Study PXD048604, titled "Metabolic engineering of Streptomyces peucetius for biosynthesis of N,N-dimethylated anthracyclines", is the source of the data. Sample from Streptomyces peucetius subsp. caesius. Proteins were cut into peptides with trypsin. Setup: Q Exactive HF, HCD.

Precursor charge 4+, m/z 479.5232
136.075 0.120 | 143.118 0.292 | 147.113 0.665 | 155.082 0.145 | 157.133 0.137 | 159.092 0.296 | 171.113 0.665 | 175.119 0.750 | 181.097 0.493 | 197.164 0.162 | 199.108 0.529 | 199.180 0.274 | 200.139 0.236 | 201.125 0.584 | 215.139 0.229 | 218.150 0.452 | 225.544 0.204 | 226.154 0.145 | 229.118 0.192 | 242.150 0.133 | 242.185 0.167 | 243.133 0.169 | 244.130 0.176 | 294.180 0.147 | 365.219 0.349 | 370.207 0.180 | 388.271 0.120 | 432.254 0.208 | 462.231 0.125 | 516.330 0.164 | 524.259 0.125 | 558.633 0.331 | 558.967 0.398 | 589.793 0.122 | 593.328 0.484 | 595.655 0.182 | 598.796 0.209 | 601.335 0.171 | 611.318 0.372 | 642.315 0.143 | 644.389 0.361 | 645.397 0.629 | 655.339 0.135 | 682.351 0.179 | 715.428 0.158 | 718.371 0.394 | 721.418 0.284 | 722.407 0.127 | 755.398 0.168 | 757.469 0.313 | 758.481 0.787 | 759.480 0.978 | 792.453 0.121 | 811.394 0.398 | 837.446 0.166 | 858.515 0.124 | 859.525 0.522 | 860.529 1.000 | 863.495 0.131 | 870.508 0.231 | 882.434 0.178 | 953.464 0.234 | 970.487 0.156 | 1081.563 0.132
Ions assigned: [(147.113, "y(1) +K"), (218.150, "y(2) +A"), (365.219, "y(3) +F"), (593.328, "y(5) +DI"), (721.418, "y(6) +K"), (792.453, "y(7) +A"), (863.495, "y(8) +A"), (432.254, "y(8)(2+)"), (837.446, "y(15)(2+)"), (558.633, "y(15)(3+)"), (601.335, "y(16)(3+) +K"), (242.185, "b(2) +IK"), (200.139, "y(2)-18"), (201.125, "y(2)-17"), (558.967, "y(15)(3+)+i")]
Shortlist: {"IKIERPDAEAAKDIFAK": 0.99}
PTMs: none | Formula: C86H143N23O26 | Calculated monoisotopic mass: 1914.0575 Da | Mass error: +3.2 ppm | Intensity explained: 25% | Cleavages seen: 9 of 16 | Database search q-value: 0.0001 | Measured neutral mass: 1914.064 Da | Order not shown by the fragments: I3-E9, D13-I14